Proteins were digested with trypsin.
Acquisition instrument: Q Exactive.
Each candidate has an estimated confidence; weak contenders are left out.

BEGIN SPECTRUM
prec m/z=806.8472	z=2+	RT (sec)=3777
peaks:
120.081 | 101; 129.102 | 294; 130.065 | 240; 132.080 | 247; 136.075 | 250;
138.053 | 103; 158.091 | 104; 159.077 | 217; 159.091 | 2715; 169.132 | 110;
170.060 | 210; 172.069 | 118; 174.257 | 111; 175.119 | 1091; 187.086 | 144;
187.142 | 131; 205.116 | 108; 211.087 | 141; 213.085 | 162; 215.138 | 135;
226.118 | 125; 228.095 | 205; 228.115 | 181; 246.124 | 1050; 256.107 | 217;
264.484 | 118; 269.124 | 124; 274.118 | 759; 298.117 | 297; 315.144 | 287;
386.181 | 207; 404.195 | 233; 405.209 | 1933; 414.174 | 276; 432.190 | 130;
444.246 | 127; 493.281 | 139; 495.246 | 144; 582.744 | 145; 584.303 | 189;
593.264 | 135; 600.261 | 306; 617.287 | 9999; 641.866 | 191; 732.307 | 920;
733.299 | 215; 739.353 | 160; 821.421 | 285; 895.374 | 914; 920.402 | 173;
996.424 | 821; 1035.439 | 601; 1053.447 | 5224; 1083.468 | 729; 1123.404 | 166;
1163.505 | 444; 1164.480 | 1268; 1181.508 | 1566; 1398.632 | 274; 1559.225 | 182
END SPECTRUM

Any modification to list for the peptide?
No, none.

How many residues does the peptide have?
Length: 14 residues.

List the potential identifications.
ASSWQGTYDPDTER
Assignment confidence: 99%

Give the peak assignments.
136.075 Imm-Y, 158.091 y1-NH3, 159.077 b2, 159.091 Imm-W, 175.119 y1, 213.085 internal-DP, 228.095 b3-H2O, 246.124 internal-SW-CO, 256.107 internal-SW-H2O, 274.118 internal-SW, 315.144 internal-WQ, 404.195 a4, 405.209 y3, 414.174 b4-H2O, 432.190 b4, 582.744 y10-NH3++, 600.261 y5-NH3, 617.287 y5, 732.307 y6, 895.374 y7, 996.424 b9, 1035.439 y9-H2O, 1053.447 y9, 1163.505 y10-H2O, 1164.480 y10-NH3, 1181.508 y10

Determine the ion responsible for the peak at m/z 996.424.
m/z: 996.424 | Ion: b9 | Description: the first 9 residues (ASSWQGTYD), charge 1+